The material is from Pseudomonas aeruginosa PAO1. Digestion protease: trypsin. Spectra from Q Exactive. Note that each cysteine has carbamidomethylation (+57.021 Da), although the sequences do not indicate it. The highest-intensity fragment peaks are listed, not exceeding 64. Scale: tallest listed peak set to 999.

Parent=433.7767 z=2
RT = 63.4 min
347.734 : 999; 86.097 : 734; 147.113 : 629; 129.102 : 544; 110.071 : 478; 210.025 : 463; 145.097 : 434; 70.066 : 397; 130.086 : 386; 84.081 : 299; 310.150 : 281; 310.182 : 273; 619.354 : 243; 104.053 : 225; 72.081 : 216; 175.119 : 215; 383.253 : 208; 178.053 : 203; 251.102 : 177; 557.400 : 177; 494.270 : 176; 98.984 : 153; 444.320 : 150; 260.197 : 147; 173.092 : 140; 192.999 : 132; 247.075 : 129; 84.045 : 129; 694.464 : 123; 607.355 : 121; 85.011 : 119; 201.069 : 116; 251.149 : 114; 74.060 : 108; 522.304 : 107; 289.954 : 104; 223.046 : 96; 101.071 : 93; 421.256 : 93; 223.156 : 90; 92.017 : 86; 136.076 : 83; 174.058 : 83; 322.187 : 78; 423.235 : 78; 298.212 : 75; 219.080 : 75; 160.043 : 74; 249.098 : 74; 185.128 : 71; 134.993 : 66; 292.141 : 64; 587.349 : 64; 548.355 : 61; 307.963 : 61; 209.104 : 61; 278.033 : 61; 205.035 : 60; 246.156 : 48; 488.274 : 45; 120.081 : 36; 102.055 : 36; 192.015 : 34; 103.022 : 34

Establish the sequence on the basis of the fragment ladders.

The precursor ion (m/z 433.7767, charge 2+) has a neutral mass of 865.539 Da.

y ladder (C-terminus first), start = water + proton (19.018):
y1 147.113: +128.095 = K
y2 260.197: +113.084 = L/I
y4 444.320: +184.123 = a gap consistent with A + L/I
y5 557.400: +113.080 = L/I
y6 694.464: +137.064 = H
Interval from the last y ion to the full peptide (MH+): 172.08 = a gap consistent with A + T

b ladder, read from the N-terminal end, beginning with a proton (1.007):
b2 173.092: +172.085 = a gap consistent with A + T
b3 310.150: +137.058 = H
b4 423.235: +113.085 = L/I
b5 494.270: +71.035 = A
b6 607.355: +113.085 = L/I
From the end of the b ladder to the whole peptide (MH+, less water): 241.18 = a gap consistent with K + L/I

That gives <gap 172.085>HLALLK; these steps do not settle the rest. L = Leu or Ile.

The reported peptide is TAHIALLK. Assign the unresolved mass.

TA accounts for the 172.085 gap (calc. 172.085).
Whole peptide: calculated 865.539 Da, measured 865.539.

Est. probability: 99%
Annotation: a1 at 74.060; immonium K-NH3 at 84.081; immonium L/I at 86.097; immonium H at 110.071; y1-H2O at 129.102; y1-NH3 at 130.086; a2 at 145.097; y1 at 147.113; b2 at 173.092; internal IA at 185.128; internal AH at 209.104; internal HI-CO at 223.156; internal HI at 251.149; y2 at 260.197; b3-H2O at 292.141; internal IAL at 298.212; b3 at 310.150; internal AHI at 322.187; y6²⁺ at 347.734; y7²⁺ at 383.253; b4 at 423.235; y4 at 444.320; b5 at 494.270; y5 at 557.400; b6 at 607.355; y6 at 694.464